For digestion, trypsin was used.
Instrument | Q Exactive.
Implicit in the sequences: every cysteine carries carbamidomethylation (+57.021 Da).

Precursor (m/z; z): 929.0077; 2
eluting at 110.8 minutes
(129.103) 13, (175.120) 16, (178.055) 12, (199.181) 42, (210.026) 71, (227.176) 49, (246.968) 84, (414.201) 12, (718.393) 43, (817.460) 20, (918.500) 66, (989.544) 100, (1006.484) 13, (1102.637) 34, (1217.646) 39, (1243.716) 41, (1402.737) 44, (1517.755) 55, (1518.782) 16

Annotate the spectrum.
m/z 175.120: y1
m/z 718.393: y6
m/z 817.460: y7
m/z 918.500: y8
m/z 989.544: y9
m/z 1102.637: y10
m/z 1217.646: y11
m/z 1402.737: y13
m/z 1517.755: y14
m/z 227.176: b2
m/z 199.181: a2
m/z 414.201: int(IDGQ)

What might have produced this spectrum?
{"ILIDGQDIATVTQNSLR": 0.99}

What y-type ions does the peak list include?
y1, y6, y7, y8, y9, y10, y11, y13 and y14.